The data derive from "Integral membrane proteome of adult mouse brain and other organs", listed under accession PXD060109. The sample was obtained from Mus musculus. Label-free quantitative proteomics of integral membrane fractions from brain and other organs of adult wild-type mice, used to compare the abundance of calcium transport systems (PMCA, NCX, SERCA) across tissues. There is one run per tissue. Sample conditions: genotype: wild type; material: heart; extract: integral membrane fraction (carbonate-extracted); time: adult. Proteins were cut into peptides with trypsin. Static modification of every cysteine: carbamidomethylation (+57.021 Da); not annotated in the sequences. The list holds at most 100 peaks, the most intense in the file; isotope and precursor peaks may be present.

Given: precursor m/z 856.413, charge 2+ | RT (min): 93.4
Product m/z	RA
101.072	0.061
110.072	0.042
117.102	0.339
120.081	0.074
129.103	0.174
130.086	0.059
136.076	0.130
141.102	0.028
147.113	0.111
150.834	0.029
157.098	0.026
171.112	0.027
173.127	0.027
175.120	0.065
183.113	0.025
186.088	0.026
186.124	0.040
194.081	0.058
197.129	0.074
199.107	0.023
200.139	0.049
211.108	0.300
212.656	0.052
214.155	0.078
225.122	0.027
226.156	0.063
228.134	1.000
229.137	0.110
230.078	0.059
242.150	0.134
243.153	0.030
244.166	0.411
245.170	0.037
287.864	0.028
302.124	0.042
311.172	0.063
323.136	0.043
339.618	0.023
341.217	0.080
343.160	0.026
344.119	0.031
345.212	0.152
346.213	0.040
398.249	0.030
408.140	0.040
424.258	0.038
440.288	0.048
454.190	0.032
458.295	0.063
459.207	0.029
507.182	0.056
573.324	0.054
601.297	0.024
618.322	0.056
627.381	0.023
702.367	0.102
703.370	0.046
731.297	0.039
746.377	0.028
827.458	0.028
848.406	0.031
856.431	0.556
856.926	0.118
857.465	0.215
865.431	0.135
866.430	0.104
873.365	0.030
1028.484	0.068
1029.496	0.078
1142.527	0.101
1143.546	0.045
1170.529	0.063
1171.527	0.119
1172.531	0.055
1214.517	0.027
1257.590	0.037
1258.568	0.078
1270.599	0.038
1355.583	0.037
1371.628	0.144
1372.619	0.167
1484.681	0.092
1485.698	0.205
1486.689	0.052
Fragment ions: 147.113 y1; 244.166 y2; 345.212 y3; 458.295 y4; 573.324 y5; 702.367 y6; 865.431 y7; 1028.484 y8; 1142.527 y9; 1484.681 y12; 228.134 b2; 341.217 b3; 129.103 y1-H2O; 130.086 y1-NH3; 226.156 y2-H2O; 440.288 y4-H2O; 848.406 y7-NH3; 211.108 b2-NH3; 200.139 a2; 171.112 int. TP-CO; 199.107 int. TP; 214.155 int. QI-CO; 230.078 int. ND; 242.150 int. QI; 343.160 int. IND; 344.119 int. NDN; 408.140 int. YED; 459.207 int. EDLT; 507.182 int. NDNY; 101.072 Imm-Q; 136.076 Imm-Y; 229.137 b2 isotope; 243.153 int. QI isotope; 245.170 y2 isotope; 346.213 y3 isotope; 703.370 y6 isotope; 866.430 y7 isotope; 1029.496 y8 isotope
Candidate: VQINDNYYEDLTPK
Confidence: secure, 99%
Mods: none
Calculated monoisotopic mass: 1710.8101 Da
Cleavages seen: 11 of 13
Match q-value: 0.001
From protein: NADH dehydrogenase [ubiquinone] flavoprotein 2, mitochondrial (Ndufv2, Q9D6J6)
Taxon: Mus musculus
Neutral mass: 1710.811 Da
Specificity: one end was not made by the enzyme
Residues whose order the peaks leave open: V1-Q2, N4-D5